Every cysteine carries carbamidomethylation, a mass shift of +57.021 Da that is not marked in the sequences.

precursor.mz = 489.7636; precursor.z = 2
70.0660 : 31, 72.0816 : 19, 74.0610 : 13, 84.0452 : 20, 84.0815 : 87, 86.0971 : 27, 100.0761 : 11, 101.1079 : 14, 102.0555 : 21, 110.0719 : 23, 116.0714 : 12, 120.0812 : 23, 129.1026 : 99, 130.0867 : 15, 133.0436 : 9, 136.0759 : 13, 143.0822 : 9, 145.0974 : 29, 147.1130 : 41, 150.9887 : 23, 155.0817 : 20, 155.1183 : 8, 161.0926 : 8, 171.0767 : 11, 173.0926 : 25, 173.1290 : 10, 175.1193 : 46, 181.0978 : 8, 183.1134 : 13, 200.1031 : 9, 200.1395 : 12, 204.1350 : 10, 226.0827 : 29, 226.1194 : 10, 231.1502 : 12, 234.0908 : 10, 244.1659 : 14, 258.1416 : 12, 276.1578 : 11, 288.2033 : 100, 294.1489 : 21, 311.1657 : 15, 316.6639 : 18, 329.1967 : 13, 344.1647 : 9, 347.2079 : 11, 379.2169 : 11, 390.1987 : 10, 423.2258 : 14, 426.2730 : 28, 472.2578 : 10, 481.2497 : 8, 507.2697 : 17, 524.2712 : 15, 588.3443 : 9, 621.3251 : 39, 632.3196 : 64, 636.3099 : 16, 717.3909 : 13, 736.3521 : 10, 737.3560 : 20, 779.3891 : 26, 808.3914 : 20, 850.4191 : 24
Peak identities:
y1 +R 175.1193
y5 632.3196
y5++ 316.6639
y6 +F 779.3891
y6++ 390.1987
y7 +A 850.4191
b2 +KA 200.1395
b3 +F 347.2079
b2-NH3 183.1134
b3-H2O 329.1967
a1 101.1079
prec-NH3++ 481.2497
imm. P 70.0660
imm. V 72.0816
imm. T 74.0610
imm. K-NH3 84.0815
imm. F 120.0812
imm. C(cam) 133.0436
Putative peptide: KAFPCVTR (good, 90%)
Chemical formula: C43H71N13O11S; Precursor error: +1.0 ppm; Explained intensity: 32%; Backbone bonds with an ion: 4 of 7; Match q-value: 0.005; From protein: Eukaryotic elongation factor-1 B gamma (EEF1Bgamma, D7G6C4); Residues: 180-187; Measured neutral mass: 977.513 Da; Residues the ladder does not order: P4-T7

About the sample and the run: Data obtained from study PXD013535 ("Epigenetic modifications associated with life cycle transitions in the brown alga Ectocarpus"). Taxon: Ectocarpus siliculosus. Protease used: trypsin. MS instrument: Q Exactive HF-X | fragmentation: HCD.